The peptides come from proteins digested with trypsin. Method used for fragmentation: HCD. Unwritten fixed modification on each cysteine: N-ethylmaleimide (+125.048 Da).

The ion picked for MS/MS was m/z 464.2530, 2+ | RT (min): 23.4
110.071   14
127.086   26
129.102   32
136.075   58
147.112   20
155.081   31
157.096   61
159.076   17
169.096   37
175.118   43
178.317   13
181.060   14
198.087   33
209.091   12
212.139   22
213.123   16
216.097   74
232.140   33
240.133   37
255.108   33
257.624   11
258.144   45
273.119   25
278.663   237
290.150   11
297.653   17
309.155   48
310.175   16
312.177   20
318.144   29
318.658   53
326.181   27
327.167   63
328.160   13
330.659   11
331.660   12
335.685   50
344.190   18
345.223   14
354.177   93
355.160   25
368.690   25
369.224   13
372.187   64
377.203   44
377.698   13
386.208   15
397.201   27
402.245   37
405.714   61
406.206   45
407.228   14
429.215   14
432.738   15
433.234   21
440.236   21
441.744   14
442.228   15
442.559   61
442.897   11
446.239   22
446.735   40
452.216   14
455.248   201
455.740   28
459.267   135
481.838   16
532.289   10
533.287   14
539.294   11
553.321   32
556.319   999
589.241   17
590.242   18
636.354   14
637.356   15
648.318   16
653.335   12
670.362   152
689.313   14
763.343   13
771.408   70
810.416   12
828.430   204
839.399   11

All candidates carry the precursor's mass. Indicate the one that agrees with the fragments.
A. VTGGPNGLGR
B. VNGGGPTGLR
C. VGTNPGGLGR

C
Count the b and y ions that match: 8 for A, 4 for B and 15 for C.

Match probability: 99%
Ions assigned: 127.09 internal PG-CO, 129.10 a2, 155.08 internal PG, 157.10 b2, 159.08 internal GT, 175.12 y1, 198.09 internal TN-H2O, 216.10 internal TN, 232.14 y2, 240.13 b3-H2O, 255.11 internal GTN-H2O, 258.14 b3, 273.12 internal GTN, 278.66 y6++, 335.69 y7++, 344.19 a4, 345.22 y3, 354.18 b4-H2O, 355.16 b4-NH3, 372.19 b4, 377.20 y8-H2O++, 377.70 y8-NH3++, 386.21 y8++, 402.25 y4, 405.71 y9-H2O++, 406.21 y9-NH3++, 452.22 b5-NH3, 455.25 precursor-H2O++, 455.74 precursor-NH3++, 459.27 y5, 539.29 y6-NH3, 556.32 y6, 653.34 y7-NH3, 670.36 y7, 771.41 y8, 810.42 y9-H2O, 828.43 y9